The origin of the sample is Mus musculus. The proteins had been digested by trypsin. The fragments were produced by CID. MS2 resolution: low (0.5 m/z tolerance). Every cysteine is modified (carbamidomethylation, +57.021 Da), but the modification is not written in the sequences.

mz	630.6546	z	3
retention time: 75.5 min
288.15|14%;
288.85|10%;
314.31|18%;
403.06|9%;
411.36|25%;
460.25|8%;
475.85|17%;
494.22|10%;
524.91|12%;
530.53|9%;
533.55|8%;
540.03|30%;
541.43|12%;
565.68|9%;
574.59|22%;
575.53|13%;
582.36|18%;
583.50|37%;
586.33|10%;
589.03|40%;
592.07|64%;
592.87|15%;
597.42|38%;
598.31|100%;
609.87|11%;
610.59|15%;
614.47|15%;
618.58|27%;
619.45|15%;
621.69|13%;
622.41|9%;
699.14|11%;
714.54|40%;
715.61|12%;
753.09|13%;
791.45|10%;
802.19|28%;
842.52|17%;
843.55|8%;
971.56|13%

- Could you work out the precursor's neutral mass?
  Result 1888.942 Da; calc: (m/z − 1.00728) × 3.

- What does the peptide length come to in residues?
  The peptide has 16 residues.

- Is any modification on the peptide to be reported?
  Yes. To report: phosphorylation on S3.

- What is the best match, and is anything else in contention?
    LGS[+79.9663]RPSIQEQSPLELR (prob. 85%)
  LGSRPS[+79.9663]IQEQSPLELR (prob. 15%)
The fragments leave the site open.

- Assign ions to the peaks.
  - 288.15: y2
- 314.31: y5^2
- 411.36: b8-H3PO4^2
- 460.25: b8^2
- 475.85: b9-H3PO4^2
- 494.22: b4
- 524.91: b9^2
- 530.53: y4
- 540.03: b10-H3PO4^2
- 583.50: b11-H3PO4^2
- 589.03: b10^2
- 598.31: prec-H3PO4^3
- 699.14: y12^2
- 714.54: y6
- 715.61: y6 iso1
- 753.09: b14-H3PO4^2
- 791.45: b7
- 802.19: b14^2
- 842.52: y7
- 843.55: y7 iso1
- 971.56: y8

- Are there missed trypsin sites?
  None present.

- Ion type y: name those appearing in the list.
  y2, y4, y5, y6, y7, y8 and y12.

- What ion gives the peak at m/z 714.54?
  The peak at m/z 714.54 is assigned to y6, which represents the last 6 residues (SPLELR), charge 1+.

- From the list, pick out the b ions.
  b4, b7, b8, b9, b10 and b14.